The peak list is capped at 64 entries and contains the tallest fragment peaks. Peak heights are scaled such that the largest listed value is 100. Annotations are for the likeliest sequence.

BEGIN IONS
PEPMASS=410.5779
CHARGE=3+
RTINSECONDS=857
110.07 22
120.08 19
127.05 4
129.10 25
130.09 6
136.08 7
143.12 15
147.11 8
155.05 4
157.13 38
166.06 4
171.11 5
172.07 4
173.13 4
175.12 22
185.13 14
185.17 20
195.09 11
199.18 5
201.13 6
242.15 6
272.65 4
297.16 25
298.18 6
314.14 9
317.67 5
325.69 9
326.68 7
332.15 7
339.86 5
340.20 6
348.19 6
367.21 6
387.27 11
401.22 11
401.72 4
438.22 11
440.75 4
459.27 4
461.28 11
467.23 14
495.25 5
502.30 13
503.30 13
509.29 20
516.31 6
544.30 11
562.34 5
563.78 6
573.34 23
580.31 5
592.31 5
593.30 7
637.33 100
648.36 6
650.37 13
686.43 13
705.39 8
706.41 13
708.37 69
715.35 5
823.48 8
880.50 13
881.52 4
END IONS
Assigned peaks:
imm(H)	110.07
y1	175.12
a2	185.17
b5++	272.65
int HGH	332.15
y9+++	339.86
y9+++ 13C	340.20
y3	387.27
y8++	440.75
y4	502.30
y9++	509.29
a5	516.31
b5	544.30
y5	573.34
y6	686.43
y7	823.48
y8	880.50
Top hit: LVHGHIADLVR, 0.99
Modified residues: none
Chemical formula: C55H92N18O14
Precursor error: +6.4 ppm
Share of listed intensity explained: 26%
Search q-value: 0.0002
Protein's organism: Acididesulfobacillus acetoxydans
Stretches of unproven order: L1-V2, L9-V10

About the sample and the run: Taxon: Acididesulfobacillus acetoxydans. Sample details: strain: DSM 29876; material: cells; medium: anoxic basal medium with glycerol and yeast extract; time: mid-exponential phase; treatment: nitrate as electron acceptor (20 mM nitrate). The digesting enzyme was trypsin. Acquired on Orbitrap Exploris 480 with HCD.